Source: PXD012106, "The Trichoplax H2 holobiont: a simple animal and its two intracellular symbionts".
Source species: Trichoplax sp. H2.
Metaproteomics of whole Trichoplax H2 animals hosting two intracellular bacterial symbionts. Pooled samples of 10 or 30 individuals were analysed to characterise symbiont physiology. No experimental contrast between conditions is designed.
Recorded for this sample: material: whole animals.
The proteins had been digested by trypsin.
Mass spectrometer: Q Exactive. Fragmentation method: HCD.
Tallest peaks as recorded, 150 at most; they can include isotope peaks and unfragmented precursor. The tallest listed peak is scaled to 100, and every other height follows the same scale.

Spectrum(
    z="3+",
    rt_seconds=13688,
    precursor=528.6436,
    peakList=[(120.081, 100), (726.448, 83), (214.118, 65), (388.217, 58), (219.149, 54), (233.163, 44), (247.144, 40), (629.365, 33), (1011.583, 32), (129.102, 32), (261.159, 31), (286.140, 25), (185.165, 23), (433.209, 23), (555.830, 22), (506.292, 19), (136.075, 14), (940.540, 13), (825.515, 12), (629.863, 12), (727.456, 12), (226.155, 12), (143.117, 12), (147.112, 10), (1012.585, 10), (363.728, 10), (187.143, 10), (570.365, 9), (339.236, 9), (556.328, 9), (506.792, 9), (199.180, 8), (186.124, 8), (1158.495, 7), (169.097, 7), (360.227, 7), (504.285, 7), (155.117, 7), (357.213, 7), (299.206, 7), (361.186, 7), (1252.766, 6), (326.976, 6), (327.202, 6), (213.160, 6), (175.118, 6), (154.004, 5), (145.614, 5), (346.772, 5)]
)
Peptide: GGVIFVADVPKLPSGK (prob. 99%)
Modified residues: none | Elemental formula: C74H122N18O20 | Monoisotopic mass: 1582.9083 Da | Error: +0.4 ppm | Matched intensity: 87% | Observed mass: 1582.909 Da
Peak annotations: [(147.11, "y(1)+"), (388.22, "y(4)+"), (726.45, "y(7)+"), (363.73, "y(7)++"), (825.52, "y(8)+"), (940.54, "y(9)+"), (1011.58, "y(10)+"), (506.29, "y(10)++"), (555.83, "y(11)++"), (629.37, "y(12)++"), (214.12, "b(3)+"), (327.20, "b(4)+"), (129.10, "y(1)-H2O+"), (186.12, "a(3)+"), (299.21, "a(4)+"), (185.17, "int. VI-CO"), (213.16, "int. VI"), (219.15, "int. FV-CO"), (226.16, "int. PK"), (233.16, "int. IF-CO"), (247.14, "int. FV"), (261.16, "int. IF"), (286.14, "int. VAD"), (339.24, "int. PKL"), (360.23, "int. VIF"), (433.21, "int. FVAD"), (120.08, "imm(F)"), (506.79, "y(10)++ 13C"), (556.33, "y(11)++ 13C"), (629.86, "y(12)++ 13C"), (727.46, "y(7)+ 13C"), (1012.59, "y(10)+ 13C")]